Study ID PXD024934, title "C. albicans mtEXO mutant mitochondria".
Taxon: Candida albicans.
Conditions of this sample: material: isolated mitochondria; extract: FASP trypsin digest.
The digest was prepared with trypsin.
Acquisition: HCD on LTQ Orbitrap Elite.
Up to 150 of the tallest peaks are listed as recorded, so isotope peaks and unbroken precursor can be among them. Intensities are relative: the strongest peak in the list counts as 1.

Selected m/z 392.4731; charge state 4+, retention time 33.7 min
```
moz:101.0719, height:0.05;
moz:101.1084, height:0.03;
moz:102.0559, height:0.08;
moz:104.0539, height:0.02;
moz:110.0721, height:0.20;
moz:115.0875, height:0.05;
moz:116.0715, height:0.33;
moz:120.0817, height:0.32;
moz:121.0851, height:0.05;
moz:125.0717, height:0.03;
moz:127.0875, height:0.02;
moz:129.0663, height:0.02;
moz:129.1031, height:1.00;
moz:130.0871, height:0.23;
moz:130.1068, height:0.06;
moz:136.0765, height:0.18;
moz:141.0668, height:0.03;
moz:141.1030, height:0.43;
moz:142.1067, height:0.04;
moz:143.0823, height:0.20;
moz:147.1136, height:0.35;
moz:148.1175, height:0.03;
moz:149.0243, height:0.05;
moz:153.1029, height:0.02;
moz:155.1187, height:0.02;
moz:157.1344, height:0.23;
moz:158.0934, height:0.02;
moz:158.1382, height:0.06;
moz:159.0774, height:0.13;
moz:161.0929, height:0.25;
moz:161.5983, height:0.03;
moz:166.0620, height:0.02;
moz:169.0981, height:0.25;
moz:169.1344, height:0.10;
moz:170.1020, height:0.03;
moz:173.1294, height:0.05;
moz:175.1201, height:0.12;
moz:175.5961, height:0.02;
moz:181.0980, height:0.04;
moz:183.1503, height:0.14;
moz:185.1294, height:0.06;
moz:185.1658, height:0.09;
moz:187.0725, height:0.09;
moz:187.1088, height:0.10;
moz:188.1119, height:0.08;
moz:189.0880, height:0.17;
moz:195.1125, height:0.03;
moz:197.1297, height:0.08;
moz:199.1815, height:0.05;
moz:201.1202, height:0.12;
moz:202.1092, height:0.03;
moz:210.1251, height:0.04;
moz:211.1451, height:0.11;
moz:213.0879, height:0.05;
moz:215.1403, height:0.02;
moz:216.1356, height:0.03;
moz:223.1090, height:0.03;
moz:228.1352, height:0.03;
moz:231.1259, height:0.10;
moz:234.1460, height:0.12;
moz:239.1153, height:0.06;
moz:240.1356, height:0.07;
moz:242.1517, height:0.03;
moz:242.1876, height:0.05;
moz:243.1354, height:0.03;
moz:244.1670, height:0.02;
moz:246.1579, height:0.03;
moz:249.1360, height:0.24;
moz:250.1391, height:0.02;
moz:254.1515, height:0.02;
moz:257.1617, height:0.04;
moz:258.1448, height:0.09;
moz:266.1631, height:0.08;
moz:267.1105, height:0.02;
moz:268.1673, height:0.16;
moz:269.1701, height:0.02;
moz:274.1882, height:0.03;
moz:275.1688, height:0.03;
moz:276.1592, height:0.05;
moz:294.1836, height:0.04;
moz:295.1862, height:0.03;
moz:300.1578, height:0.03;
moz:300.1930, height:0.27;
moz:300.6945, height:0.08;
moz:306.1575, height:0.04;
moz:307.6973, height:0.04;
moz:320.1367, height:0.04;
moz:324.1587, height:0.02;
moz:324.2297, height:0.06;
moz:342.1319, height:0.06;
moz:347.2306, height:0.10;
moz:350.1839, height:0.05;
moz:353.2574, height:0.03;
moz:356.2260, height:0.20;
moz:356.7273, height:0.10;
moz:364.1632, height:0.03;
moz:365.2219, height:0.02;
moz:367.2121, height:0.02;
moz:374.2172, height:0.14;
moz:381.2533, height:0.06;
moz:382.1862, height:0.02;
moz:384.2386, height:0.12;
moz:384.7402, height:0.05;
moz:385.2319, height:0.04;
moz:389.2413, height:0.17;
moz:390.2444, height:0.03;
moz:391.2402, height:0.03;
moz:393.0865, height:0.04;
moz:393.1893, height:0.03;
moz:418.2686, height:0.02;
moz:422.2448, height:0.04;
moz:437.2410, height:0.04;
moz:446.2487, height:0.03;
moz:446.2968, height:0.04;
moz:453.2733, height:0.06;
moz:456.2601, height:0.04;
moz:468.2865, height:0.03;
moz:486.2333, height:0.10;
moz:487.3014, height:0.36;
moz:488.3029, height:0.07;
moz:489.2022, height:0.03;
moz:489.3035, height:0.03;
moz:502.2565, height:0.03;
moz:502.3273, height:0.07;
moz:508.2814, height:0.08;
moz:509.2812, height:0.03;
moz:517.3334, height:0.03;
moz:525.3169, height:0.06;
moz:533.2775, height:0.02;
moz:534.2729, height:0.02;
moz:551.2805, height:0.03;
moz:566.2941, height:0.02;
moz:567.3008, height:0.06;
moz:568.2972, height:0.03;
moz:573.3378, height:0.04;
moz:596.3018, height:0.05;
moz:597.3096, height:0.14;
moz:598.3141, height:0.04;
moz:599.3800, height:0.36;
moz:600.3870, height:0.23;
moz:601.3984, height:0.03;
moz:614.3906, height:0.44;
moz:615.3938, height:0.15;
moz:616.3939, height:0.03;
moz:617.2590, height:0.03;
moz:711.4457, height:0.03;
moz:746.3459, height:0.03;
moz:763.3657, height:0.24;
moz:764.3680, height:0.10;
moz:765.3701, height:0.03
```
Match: KHTPVLKPDEFQK, very high
Mods: none | Calculated mass: 1565.8566 Da | Share of listed intensity explained: 27% | Bonds covered: 7 of 12 | Organism: Candida albicans | Precursor neutral mass: 1565.863 Da
Peak identities:
  101.07 Q immonium
  101.11 a1
  102.06 E immonium
  110.07 H immonium
  120.08 F immonium
  121.09 F immonium isotope
  125.07 b2-NH3++
  129.10 y1-H2O
  130.09 y1-NH3
  130.11 y1-H2O isotope
  147.11 y1
  148.12 y1 isotope
  175.60 b3-NH3++
  249.14 b2-NH3
  250.14 b2-NH3 isotope
  257.16 y2-H2O
  258.14 y2-NH3
  266.16 b2
  275.17 y2
  350.18 b3-NH3
  367.21 b3
  382.19 y6++
  422.24 y3
  446.25 b4-H2O
  533.28 y4-H2O
  551.28 y4
  746.35 y6-NH3
  763.37 y6
  764.37 y6 isotope
  765.37 y6 2nd isotope